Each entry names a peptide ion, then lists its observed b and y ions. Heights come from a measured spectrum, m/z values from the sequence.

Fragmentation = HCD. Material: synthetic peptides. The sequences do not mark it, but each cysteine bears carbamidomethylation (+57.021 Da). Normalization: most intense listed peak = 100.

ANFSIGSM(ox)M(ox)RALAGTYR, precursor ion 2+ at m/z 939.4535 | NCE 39
#1 [175.119,100] [y(1)]
#2 [186.087,91] [b(2)]
#3 [333.156,42] [b(3)]
#4 [338.182,22] [y(2)]
#5 [420.188,31] [b(4)]
#6 [454.259,27] [y(8)²⁺]
#7 [496.251,23] [y(4)]
#8 [567.289,28] [y(5)]
#9 [680.373,19] [y(6)]
#10 [751.410,33] [y(7)]

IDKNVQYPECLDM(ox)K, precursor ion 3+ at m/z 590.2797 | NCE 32
#1 [147.113,8] [y(1)]
#2 [229.118,11] [b(2)]
#3 [285.666,3] [b(5)²⁺]
#4 [294.148,47] [y(2)]
#5 [341.649,2] [y(5)²⁺]
#6 [349.695,14] [b(6)²⁺]
#7 [357.213,4] [b(3)]
#8 [409.175,15] [y(3)]
#9 [431.227,4] [b(7)²⁺]
#10 [454.696,85] [y(7)²⁺]
#11 [471.256,14] [b(4)]
#12 [522.259,12] [y(4)]
#13 [536.228,9] [y(8)²⁺]
#14 [570.325,18] [b(5)]
#15 [682.290,33] [y(5)]
#16 [698.383,38] [b(6)]
#17 [770.860,4] [y(12)²⁺]
#18 [811.332,28] [y(6)]
#19 [828.374,7] [y(13)²⁺]
#20 [861.446,13] [b(7)]
#21 [908.385,100] [y(7)]
#22 [1071.448,16] [y(8)]
#23 [1087.542,1] [b(9)]
#24 [1199.507,1] [y(9)]
#25 [1247.573,1] [b(10)]
#26 [1298.576,1] [y(10)]
#27 [1412.618,1] [y(11)]

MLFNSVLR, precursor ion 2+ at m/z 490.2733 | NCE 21
#1 [175.119,4] [y(1)]
#2 [245.132,46] [b(2)]
#3 [288.203,3] [y(2)]
#4 [368.211,9] [y(6)²⁺]
#5 [387.271,4] [y(3)]
#6 [392.200,5] [b(3)]
#7 [424.753,6] [y(7)²⁺]
#8 [474.303,9] [y(4)]
#9 [506.243,1] [b(4)]
#10 [588.346,23] [y(5)]
#11 [593.275,1] [b(5)]
#12 [735.415,100] [y(6)]
#13 [848.499,16] [y(7)]